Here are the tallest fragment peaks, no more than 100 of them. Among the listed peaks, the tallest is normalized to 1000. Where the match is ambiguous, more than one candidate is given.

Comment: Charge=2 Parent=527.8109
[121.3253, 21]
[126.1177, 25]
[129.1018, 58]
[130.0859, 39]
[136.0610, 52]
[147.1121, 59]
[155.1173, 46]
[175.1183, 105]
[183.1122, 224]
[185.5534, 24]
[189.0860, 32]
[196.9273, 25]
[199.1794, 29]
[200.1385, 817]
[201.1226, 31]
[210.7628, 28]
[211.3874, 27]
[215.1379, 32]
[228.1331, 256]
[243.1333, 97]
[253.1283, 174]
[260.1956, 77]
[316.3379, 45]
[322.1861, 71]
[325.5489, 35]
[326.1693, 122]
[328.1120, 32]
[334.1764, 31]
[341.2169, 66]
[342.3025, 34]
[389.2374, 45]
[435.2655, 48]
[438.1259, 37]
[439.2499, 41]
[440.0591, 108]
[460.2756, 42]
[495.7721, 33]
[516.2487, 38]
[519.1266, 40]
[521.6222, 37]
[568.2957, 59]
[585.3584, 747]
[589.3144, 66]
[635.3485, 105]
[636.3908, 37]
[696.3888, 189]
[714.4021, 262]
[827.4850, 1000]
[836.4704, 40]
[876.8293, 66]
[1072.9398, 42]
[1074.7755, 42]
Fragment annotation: y1 (147.1121); y2 (260.1956); y3 (389.2374); y5 (585.3584); y6 (714.4021); y7 (827.4850); b2 (228.1331); b3 (341.2169); y1-H2O (129.1018); y1-NH3 (130.0859); y6-H2O (696.3888); a2 (200.1385); internal IE-CO (215.1379); internal IE (243.1333); internal EPV (326.1693); internal IEPV (439.2499)
Peptide candidates: {"NLIEPVEIK": "confident"}
Formula: C48H83N11O15 | Mass error: +0.2 ppm | Explained intensity: 67% | Bonds covered: 6 of 8 | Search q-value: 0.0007 | Protein: RNI-like superfamily protein (MFC19.17, Q9FHI6) | Species: Arabidopsis thaliana | Order not fixed by the main ion series: N1-L2, P5-V6

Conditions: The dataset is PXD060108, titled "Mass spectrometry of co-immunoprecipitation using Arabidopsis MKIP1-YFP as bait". Species sampled: Arabidopsis thaliana. The sample: strain: Col-0; extract: anti-YFP co-immunoprecipitate. Protease used: trypsin. Run on Q Exactive. Peaks come from MaxQuant's processed lists, in which most multiply charged fragments are given as 1+.